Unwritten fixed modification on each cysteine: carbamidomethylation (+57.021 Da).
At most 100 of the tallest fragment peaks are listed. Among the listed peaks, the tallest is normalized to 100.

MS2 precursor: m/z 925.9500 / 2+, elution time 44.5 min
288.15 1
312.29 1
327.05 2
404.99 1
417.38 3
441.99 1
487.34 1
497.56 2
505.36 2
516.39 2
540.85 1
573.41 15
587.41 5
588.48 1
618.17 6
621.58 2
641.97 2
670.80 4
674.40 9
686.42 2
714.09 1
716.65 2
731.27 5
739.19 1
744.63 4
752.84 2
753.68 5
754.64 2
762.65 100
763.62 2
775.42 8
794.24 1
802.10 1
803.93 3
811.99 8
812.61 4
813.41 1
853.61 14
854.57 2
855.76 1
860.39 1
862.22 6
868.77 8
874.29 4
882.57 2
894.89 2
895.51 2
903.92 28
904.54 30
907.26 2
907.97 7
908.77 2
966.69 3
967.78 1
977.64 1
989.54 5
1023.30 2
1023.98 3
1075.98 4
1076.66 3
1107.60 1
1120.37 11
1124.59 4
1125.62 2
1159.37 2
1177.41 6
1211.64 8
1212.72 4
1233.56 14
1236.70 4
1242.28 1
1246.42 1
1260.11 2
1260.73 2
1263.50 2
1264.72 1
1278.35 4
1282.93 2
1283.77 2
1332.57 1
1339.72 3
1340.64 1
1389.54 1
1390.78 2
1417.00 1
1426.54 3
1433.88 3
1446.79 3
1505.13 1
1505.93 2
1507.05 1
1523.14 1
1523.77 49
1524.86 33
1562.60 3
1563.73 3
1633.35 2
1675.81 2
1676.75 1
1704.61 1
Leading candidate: MLCGGVIMDVTTPEEAK
ID confidence: strong
Modifications: only the fixed ones | Chemical formula: C77H131N19O27S3 | Theoretical neutral mass: 1849.8624 Da | Mass error: +12.4 ppm | Intensity explained: 18% | Cleavages seen: 9 of 16
Explained peaks: 573.41 -> y5, 674.40 -> y6 +T, 775.42 -> y7 +T, 874.29 -> y8 +V, 989.54 -> y9 +D, 1120.37 -> y10 +M, 1233.56 -> y11 +I, 1446.79 -> y14 +GGV, 803.93 -> y15++ +C, 618.17 -> b6, 731.27 -> b7 +I, 862.22 -> b8 +M, 1177.41 -> b11 +DVT, 1278.35 -> b12 +T

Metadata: Experimental condition: organism: Thraustochytrium sp; strain: ATCC 26185; material: cells; treatment: NaCl 0 g/L. The protease here was trypsin. Peptide fragmentation: CID. Expect fragment mass errors of up to 0.5 m/z.